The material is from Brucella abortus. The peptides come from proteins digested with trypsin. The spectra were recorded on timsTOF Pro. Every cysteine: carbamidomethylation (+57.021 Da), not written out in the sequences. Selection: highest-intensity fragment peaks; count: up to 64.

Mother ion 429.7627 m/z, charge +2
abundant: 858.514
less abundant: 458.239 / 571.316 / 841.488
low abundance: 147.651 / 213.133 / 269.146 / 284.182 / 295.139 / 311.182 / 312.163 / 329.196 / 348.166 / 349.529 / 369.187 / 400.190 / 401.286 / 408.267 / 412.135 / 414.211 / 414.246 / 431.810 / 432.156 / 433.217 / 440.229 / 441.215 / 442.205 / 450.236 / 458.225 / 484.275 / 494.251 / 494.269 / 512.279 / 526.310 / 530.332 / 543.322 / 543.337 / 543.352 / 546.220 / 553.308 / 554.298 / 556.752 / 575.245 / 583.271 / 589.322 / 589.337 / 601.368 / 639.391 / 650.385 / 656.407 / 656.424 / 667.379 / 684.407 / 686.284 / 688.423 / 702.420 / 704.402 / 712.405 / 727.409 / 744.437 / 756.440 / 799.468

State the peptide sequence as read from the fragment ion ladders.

The precursor at m/z 429.7627, charge 2+, has a neutral mass of 857.511 Da.

y ions read from the C-terminal end; the starting point is water plus a proton (19.018):
y 401.286: +382.268 = a gap, left open
y 530.332: +129.046 = E
y 601.368: +71.036 = A
y 702.420: +101.052 = T
From the last y ion to the whole peptide (MH+): 156.10 = R

Stepping through the b ions from the N-terminus, beginning from a proton (1.007):
b 329.196: +328.189 = a gap, left open
b 458.239: +129.043 = E
b 571.316: +113.077 = L/I
b 684.407: +113.091 = L/I
The last b ion falls 156.10 short of MH+ minus water, which corresponds to R

The peptide matched here is RTAEILR; its mass is calculated as 857.508 Da. Note that the steps do not separate L from I.

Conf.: 99%
Fragment annotation:
311.182  b3-H2O
312.163  b3-NH3
329.196  b3
401.286  y3
440.229  b4-H2O
441.215  b4-NH3
458.239  b4
530.332  y4
553.308  b5-H2O
554.298  b5-NH3
571.316  b5
601.368  y5
667.379  b6-NH3
684.407  b6
702.420  y6
858.514  p